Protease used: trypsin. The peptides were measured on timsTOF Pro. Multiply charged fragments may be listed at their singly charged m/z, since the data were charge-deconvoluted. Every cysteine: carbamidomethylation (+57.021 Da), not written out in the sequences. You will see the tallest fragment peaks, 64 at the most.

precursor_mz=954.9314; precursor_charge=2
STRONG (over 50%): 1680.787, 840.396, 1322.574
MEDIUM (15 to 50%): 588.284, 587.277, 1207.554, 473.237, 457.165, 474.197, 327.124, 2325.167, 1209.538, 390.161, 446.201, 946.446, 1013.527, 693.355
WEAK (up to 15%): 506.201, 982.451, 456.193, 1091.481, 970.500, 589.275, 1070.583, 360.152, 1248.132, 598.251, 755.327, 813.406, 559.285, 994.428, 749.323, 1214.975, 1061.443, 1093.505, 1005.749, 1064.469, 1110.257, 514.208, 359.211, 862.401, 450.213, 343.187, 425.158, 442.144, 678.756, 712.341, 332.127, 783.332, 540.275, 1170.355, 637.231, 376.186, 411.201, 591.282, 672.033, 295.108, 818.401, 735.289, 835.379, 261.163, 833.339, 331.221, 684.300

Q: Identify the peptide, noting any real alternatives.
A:
  NDPFIDPEYMVYMFK	99%

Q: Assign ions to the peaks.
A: y13²⁺ (840.40), y10 (1322.57), y4 (588.28), b5 (587.28), y9 (1207.55), int. DPFI (473.24), b4-NH3 (457.17), b4 (474.20), b3 (327.12), a4 (446.20), b4-H2O (456.19), b9 (1091.48), a5 (559.29), int. PEYMVY (783.33), int. FID (376.19), y6 (818.40), b6-H2O (684.30)